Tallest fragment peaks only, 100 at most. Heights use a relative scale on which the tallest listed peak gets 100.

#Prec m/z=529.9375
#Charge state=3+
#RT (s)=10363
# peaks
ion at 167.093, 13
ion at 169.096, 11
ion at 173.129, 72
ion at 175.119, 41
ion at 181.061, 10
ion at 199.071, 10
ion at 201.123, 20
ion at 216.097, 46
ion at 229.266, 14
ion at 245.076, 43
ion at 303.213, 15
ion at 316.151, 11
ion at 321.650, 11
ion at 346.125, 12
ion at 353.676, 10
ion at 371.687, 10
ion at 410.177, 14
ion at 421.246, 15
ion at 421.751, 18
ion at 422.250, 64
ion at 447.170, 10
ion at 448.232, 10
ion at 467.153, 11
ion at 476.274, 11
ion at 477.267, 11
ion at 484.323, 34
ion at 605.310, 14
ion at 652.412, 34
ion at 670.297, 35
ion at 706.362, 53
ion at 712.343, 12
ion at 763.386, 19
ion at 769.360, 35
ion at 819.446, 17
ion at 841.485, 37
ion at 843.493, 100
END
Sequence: SQH[+57.0215]PYVLTEDTLK
Reliability: 0.80
Close rivals: [+57.0215]-SQHPYVLTEDTLK (0.10)
Too few site-determining ions to place the modification firmly.
Protein's organism: Homo sapiens
Marked peaks (top candidate): {"y4": 476.27, "y5": 605.31, "y6": 706.36, "y7": 819.45, "b2": 216.10, "b3": 410.18, "b5": 670.30, "b6": 769.36, "b2-NH3": 199.07, "b12-H2O 2+": 712.34, "int. TED": 346.13, "int. TEDT": 447.17, "int. YVLT": 477.27}

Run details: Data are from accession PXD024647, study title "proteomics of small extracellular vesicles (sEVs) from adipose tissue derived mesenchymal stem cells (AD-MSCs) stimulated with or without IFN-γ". The biological source of the sample is Homo sapiens. The sample: strain: adipose tissue-derived mesenchymal stem cells (passage 4); material: small extracellular vesicles from culture supernatant; treatment: interferon gamma pre-conditioning; medium: serum-free advanced DMEM with GlutaMAX; time: 48 h conditioning; extract: ultracentrifugation-enriched small extracellular vesicles, tryptic digest. Digestion enzyme: trypsin. Spectrometer: Q Exactive HF.